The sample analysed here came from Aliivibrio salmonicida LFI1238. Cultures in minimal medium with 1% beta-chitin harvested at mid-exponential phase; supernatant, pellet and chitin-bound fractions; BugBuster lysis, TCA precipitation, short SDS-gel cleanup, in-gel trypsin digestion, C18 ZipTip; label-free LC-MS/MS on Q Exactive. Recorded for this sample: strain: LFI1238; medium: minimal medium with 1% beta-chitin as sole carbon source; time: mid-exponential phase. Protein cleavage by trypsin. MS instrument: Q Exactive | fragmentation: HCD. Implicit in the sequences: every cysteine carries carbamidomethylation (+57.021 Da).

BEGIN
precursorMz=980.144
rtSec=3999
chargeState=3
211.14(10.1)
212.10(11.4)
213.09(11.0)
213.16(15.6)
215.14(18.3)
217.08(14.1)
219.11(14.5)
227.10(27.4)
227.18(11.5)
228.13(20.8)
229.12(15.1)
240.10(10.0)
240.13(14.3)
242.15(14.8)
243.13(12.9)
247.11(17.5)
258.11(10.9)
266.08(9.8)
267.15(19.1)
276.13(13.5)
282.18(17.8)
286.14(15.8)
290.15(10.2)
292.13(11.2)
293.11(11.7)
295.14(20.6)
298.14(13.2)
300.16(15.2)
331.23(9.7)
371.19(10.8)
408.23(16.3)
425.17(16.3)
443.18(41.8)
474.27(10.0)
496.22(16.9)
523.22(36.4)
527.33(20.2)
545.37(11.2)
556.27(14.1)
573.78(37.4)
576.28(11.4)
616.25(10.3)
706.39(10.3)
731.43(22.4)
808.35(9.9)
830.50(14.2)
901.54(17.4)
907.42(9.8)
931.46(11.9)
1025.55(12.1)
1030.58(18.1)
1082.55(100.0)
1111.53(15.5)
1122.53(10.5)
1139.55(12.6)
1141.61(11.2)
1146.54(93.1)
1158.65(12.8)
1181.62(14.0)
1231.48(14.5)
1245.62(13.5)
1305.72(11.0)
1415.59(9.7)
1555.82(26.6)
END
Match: ANDDDEQTRADIAFAFQEAVADTLAIK
Conf.: fairly high
PTMs: none
Monoisotopic mass: 2937.3992 Da
Backbone bonds with an ion: 12 of 26
Species: Aliivibrio salmonicida
Fragment assignments: [(523.22, "b9²⁺"), (731.43, "y7"), (1030.58, "y10"), (901.54, "y9"), (1231.48, "b11"), (830.50, "y8"), (1158.65, "y11"), (1025.55, "y19²⁺"), (1141.61, "y11-NH3"), (545.37, "y5"), (1305.72, "y12"), (616.25, "b11²⁺"), (808.35, "b15-H2O²⁺"), (1415.59, "b13"), (331.23, "y3")]